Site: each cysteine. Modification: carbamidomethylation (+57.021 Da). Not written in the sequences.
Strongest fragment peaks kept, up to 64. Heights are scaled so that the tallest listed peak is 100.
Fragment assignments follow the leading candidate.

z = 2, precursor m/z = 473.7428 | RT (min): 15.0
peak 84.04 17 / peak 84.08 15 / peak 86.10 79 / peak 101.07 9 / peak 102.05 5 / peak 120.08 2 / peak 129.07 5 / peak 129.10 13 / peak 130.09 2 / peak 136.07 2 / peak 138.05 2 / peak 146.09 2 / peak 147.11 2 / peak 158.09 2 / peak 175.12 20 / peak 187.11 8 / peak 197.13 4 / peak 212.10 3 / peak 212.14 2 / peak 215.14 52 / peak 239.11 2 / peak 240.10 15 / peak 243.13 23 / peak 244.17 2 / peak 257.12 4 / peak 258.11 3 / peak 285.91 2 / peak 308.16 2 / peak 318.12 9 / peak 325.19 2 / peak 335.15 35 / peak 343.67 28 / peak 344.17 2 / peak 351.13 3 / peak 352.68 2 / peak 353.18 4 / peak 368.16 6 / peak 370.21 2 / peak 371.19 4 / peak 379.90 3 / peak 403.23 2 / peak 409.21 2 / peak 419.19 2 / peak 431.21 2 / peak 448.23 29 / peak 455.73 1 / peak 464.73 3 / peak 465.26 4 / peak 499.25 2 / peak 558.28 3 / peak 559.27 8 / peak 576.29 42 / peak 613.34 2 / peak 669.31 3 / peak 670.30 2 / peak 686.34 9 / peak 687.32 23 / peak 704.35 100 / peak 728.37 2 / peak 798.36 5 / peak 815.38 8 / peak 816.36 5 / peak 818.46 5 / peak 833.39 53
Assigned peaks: 175.12 y1, 335.15 y2, 448.23 y3, 576.29 y4, 704.35 y5, 352.68 y5 2+, 833.39 y6, 243.13 b2, 371.19 b3, 499.25 b4, 158.09 y1-NH3, 318.12 y2-NH3, 431.21 y3-NH3, 558.28 y4-H2O, 559.27 y4-NH3, 687.32 y5-NH3, 344.17 y5-NH3 2+, 815.38 y6-H2O, 816.36 y6-NH3, 353.18 b3-H2O, 215.14 a2, 464.73 precursor-H2O 2+, 240.10 internal-EQ-H2O, 257.12 internal-QQ, 258.11 internal-EQ, 370.21 internal-QQI, 84.04 imm E-H2O, 86.10 imm L/I, 101.07 imm Q, 102.05 imm E
Suggested sequence: IEQQICR (prob. 0.99)
PTMs: only the fixed ones; Theoretical neutral mass: 945.4702 Da; Explained intensity: 79%; From protein: CBM20 domain-containing protein (KIW84_021965, A0A9D5B621); Residues: 865-871; Observed mass: 945.471 Da; Stretches of unproven order: none

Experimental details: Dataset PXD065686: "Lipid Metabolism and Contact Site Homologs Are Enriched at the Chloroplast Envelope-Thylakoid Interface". organism=Lathyrus oleraceus. Sample details: material: chloroplast membrane fraction; extract: sucrose gradient membrane fraction, in-gel tryptic digest. Enzyme used for proteolysis: trypsin. Instrument of acquisition: Orbitrap Eclipse.